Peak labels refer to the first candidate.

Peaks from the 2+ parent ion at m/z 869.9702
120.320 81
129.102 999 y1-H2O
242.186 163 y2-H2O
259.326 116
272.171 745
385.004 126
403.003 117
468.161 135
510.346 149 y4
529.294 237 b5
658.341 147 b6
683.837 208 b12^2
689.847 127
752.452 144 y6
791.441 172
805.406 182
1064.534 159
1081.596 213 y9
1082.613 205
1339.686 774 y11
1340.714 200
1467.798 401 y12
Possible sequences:
1) ASIKEETLDQNHILK [firm]
Formula: C75H127N21O26
Matched intensity: 59%
Cleavages seen: 7 of 14
From protein: Pre-mRNA-processing factor 39 isoform X1 (LOC113504863, A0A7E5WSK8)
Protein positions: 197-211
Organism: Trichoplusia ni
Measured neutral mass: 1737.926 Da
Order taken from the database: A1-I3, T7-D9, Q10-N11, I13-K15

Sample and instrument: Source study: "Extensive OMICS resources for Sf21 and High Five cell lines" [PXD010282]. The study covers Spodoptera frugiperda and Trichoplusia ni. The sample: strain: High Five; material: cells; extract: tryptic peptides, high pH reversed-phase prefractionated; method: MaxQuant Andromeda peak list, HCD FTMS. The protease here was trypsin. The peak lists were processed by MaxQuant, which moves fragments of known charge to their 1+ m/z.